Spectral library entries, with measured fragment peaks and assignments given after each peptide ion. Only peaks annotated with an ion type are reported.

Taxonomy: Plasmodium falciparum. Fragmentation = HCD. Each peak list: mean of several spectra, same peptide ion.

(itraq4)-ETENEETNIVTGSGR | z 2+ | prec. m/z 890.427
picco 145.109 int. 0.66 = intact tag
picco 158.092 int. 0.17 = y1-17
picco 175.119 int. 0.45 = y1
picco 232.141 int. 0.09 = y2
picco 244.094 int. 0.09 = internal EN
picco 246.158 int. 0.76 = a1
picco 274.152 int. 0.97 = b1
picco 319.172 int. 0.08 = y3
picco 359.167 int. 0.09 = y4-17
picco 373.131 int. 0.18 = internal ENE
picco 375.200 int. 0.41 = b2
picco 376.195 int. 0.42 = y4
picco 460.217 int. 0.32 = y5-17
picco 476.248 int. 0.25 = a3
picco 477.244 int. 0.86 = y5
picco 486.234 int. 0.08 = b3-18
picco 504.243 int. 0.71 = b3
picco 576.313 int. 0.87 = y6
picco 601.261 int. 0.09 = b4-17
picco 689.392 int. 0.27 = y7
picco 803.436 int. 0.38 = y8
picco 848.380 int. 0.09 = a6
picco 876.373 int. 0.63 = b6
picco 881.424 int. 0.84 = p-18^2
picco 904.487 int. 1.00 = y9
picco 959.405 int. 0.18 = b7-18
picco 977.413 int. 0.17 = b7
picco 1015.517 int. 0.09 = y10-18
picco 1033.530 int. 0.95 = y10
picco 1073.448 int. 0.17 = b8-18
picco 1074.440 int. 0.18 = b8-17
picco 1091.463 int. 0.51 = b8
picco 1144.558 int. 0.23 = y11-18
picco 1162.570 int. 0.52 = y11
picco 1204.550 int. 0.34 = b9
picco 1259.589 int. 0.18 = y12-17
picco 1276.619 int. 0.79 = y12
picco 1388.635 int. 0.10 = y13-17
picco 1405.662 int. 0.37 = y13
picco 1506.706 int. 0.67 = y14
Reliability: very high, 99%

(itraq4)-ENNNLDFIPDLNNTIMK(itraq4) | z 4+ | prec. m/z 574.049
picco 145.108 int. 0.06 = intact tag
picco 185.093 int. 0.14 = internal PD-28
picco 201.124 int. 0.06 = internal LD-28
picco 213.088 int. 0.51 = internal PD
picco 228.135 int. 0.06 = internal NL
picco 229.094 int. 0.07 = internal NN
picco 229.119 int. 0.07 = internal LD
picco 235.109 int. 0.14 = internal DF-28
picco 263.104 int. 0.08 = internal DF
picco 274.153 int. 0.06 = b1
picco 291.216 int. 0.55 = y1
picco 326.172 int. 0.19 = internal IPD
picco 388.195 int. 0.07 = b2
picco 422.257 int. 1.00 = y2
picco 440.215 int. 0.16 = internal PDLN
picco 502.239 int. 0.25 = b3
picco 535.341 int. 0.37 = y3
picco 554.258 int. 0.08 = internal PDLNN
picco 586.318 int. 0.04 = y9-18^2
picco 586.811 int. 0.10 = y9-17^2
picco 588.287 int. 0.06 = a4
picco 595.326 int. 0.13 = y9^2
picco 599.252 int. 0.06 = b4-17
picco 616.283 int. 0.57 = b4
picco 636.391 int. 0.13 = y4
picco 655.305 int. 0.05 = internal PDLNNT
picco 701.372 int. 0.06 = a5
picco 729.369 int. 0.16 = b5
picco 733.412 int. 0.05 = y5-17
picco 750.439 int. 0.10 = y5
picco 827.369 int. 0.16 = b6-17
picco 844.395 int. 0.91 = b6
picco 864.476 int. 0.12 = y6
picco 963.470 int. 0.10 = a7
picco 974.441 int. 0.06 = b7-17
picco 977.559 int. 0.05 = y7
picco 991.465 int. 0.34 = b7
picco 1092.585 int. 0.06 = y8
picco 1189.635 int. 0.05 = y9
Reliability: very high, 99%

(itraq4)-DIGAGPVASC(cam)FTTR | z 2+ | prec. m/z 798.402
picco 133.043 int. 0.03 = imm(C(cam))
picco 145.108 int. 0.20 = intact tag
picco 155.082 int. 0.03 = internal GP
picco 158.093 int. 0.04 = y1-17
picco 169.134 int. 0.10 = internal PV-28
picco 175.119 int. 0.21 = y1
picco 197.129 int. 0.06 = internal PV
picco 248.070 int. 0.02 = internal SC(cam)
picco 254.150 int. 0.03 = internal GPV
picco 259.138 int. 0.04 = y2-17
picco 260.137 int. 1.00 = b1
picco 268.166 int. 0.03 = internal PVA
picco 276.167 int. 0.04 = y2
picco 325.188 int. 0.03 = internal AGPV
picco 345.226 int. 0.15 = a2
picco 360.189 int. 0.03 = y3-17
picco 373.221 int. 0.20 = b2
picco 377.215 int. 0.04 = y3
picco 402.247 int. 0.04 = a3
picco 412.231 int. 0.03 = b3-18
picco 430.243 int. 0.50 = b3
picco 473.285 int. 0.14 = a4
picco 501.280 int. 0.38 = b4
picco 507.258 int. 0.02 = y4-17
picco 524.285 int. 0.04 = y4
picco 558.302 int. 0.27 = b5
picco 655.354 int. 0.03 = b6
picco 684.313 int. 0.06 = y5
picco 726.428 int. 0.06 = a7
picco 754.424 int. 0.09 = b7
picco 771.346 int. 0.16 = y6
picco 789.395 int. 0.08 = p-18^2
picco 825.461 int. 0.05 = b8
picco 842.384 int. 0.22 = y7
picco 941.451 int. 0.05 = y8
picco 1021.484 int. 0.03 = y9-17
picco 1038.506 int. 0.42 = y9
picco 1077.514 int. 0.03 = y10-18
picco 1078.505 int. 0.04 = y10-17
picco 1095.527 int. 0.60 = y10
picco 1166.564 int. 0.18 = y11
picco 1206.564 int. 0.02 = y12-17
picco 1223.586 int. 0.45 = y12
picco 1336.670 int. 0.22 = y13
Reliability: very high, 99%

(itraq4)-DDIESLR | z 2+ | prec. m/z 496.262
picco 145.109 int. 0.34 = intact tag
picco 158.092 int. 0.12 = y1-17
picco 175.119 int. 0.13 = y1
picco 260.136 int. 0.18 = b1
picco 288.203 int. 0.06 = y2
picco 347.168 int. 0.07 = a2
picco 375.163 int. 0.83 = b2
picco 375.235 int. 0.44 = y3
picco 487.256 int. 0.20 = p-18^2
picco 488.247 int. 0.29 = b3
picco 504.275 int. 0.29 = y4
picco 589.294 int. 0.06 = a4
picco 617.290 int. 0.51 = b4
picco 617.361 int. 1.00 = y5
picco 686.311 int. 0.30 = b5-18
picco 704.321 int. 0.26 = b5
picco 732.384 int. 0.52 = y6
Reliability: very high, 99%

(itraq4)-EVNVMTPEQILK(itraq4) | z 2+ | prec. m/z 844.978
picco 145.109 int. 0.31 = intact tag
picco 181.097 int. 0.02 = internal TP-18
picco 186.124 int. 0.04 = internal VN-28
picco 199.108 int. 0.04 = internal TP
picco 214.119 int. 0.06 = internal VN
picco 227.103 int. 0.09 = internal PE
picco 242.150 int. 0.03 = internal QI
picco 246.158 int. 0.27 = a1
picco 274.152 int. 0.66 = b1
picco 291.215 int. 0.73 = y1
picco 345.226 int. 0.09 = a2
picco 355.162 int. 0.28 = internal PEQ
picco 373.221 int. 0.33 = b2
picco 404.300 int. 0.59 = y2
picco 456.210 int. 0.05 = internal TPEQ
picco 459.270 int. 0.10 = a3
picco 468.246 int. 0.11 = internal PEQI
picco 470.238 int. 0.04 = b3-17
picco 487.265 int. 1.00 = b3
picco 517.384 int. 0.19 = y3
picco 558.338 int. 0.29 = a4
picco 581.331 int. 0.04 = internal PEQIL
picco 586.333 int. 0.82 = b4
picco 627.433 int. 0.03 = y4-18
picco 628.417 int. 0.08 = y4-17
picco 645.443 int. 0.13 = y4
picco 689.378 int. 0.04 = a5
picco 717.374 int. 0.26 = b5
picco 774.486 int. 0.04 = y5
picco 800.412 int. 0.13 = b6-18
picco 818.422 int. 0.19 = b6
picco 835.976 int. 0.06 = p-18^2
picco 836.471 int. 0.08 = p-17^2
picco 871.539 int. 0.70 = y6
picco 972.588 int. 0.24 = y7
picco 1044.519 int. 0.03 = b8
picco 1085.615 int. 0.03 = y8-18
picco 1103.628 int. 0.27 = y8
picco 1202.697 int. 0.07 = y9
picco 1316.742 int. 0.07 = y10
Reliability: very high, 99%

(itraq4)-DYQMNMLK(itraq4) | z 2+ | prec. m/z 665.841
picco 136.076 int. 0.11 = imm(Y)
picco 145.109 int. 0.19 = intact tag
picco 260.136 int. 0.28 = b1
picco 274.188 int. 0.03 = y1-17
picco 291.215 int. 1.00 = y1
picco 395.206 int. 0.07 = a2
picco 404.299 int. 0.65 = y2
picco 423.200 int. 0.12 = b2
picco 523.263 int. 0.24 = a3
picco 535.339 int. 0.37 = y3
picco 551.258 int. 0.90 = b3
picco 632.358 int. 0.09 = y4-17
picco 649.382 int. 0.55 = y4
picco 654.306 int. 0.06 = a4
picco 657.328 int. 0.45 = p-17^2
picco 682.299 int. 0.16 = b4
picco 763.401 int. 0.04 = y5-17
picco 780.423 int. 0.46 = y5
picco 796.341 int. 0.32 = b5
picco 891.452 int. 0.10 = y6-17
picco 908.482 int. 0.14 = y6
picco 927.378 int. 0.14 = b6
picco 1040.467 int. 0.03 = b7
picco 1071.541 int. 0.14 = y7
Reliability: very high, 99%